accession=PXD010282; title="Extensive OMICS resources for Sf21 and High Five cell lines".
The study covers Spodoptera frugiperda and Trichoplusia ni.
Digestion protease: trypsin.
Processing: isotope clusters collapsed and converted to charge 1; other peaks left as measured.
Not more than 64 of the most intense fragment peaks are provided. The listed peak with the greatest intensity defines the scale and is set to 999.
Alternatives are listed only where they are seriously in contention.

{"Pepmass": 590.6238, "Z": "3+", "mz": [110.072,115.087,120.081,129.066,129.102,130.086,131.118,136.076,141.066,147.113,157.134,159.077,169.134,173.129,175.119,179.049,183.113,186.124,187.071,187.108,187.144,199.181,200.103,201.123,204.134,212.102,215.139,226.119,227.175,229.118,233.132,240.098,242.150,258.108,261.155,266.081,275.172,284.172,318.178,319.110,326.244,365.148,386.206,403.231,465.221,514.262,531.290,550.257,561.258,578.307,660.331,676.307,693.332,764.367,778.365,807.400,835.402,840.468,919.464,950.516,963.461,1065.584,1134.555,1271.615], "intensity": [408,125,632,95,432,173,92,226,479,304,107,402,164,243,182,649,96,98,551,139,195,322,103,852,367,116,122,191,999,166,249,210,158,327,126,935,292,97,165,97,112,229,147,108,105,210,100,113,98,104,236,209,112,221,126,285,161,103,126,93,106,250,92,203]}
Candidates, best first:
1. ADALQHGAAQFEQQAGK (0.99)
Modified residues: none; Precursor error: +0.2 ppm; Order taken from the database: A1-D2, L4-Q5
Peak annotations: 110.072 [imm. H], 120.081 [imm. F], 129.102 [y1-H2O], 130.086 [y1-NH3], 147.113 [y1], 159.077 [a2], 186.124 [y2-H2O], 187.071 [b2], 187.108 [y2-NH3], 200.103 [int. GAA], 204.134 [y2], 240.098 [b3-H2O], 258.108 [b3], 275.172 [y3], 386.206 [y4-NH3], 403.231 [y4], 514.262 [y5-NH3], 531.290 [y5], 660.331 [y6], 676.307 [b7-NH3], 693.332 [b7], 764.367 [b8], 807.400 [y7], 835.402 [b9], 963.461 [b10], 1134.555 [y11], 1271.615 [y12]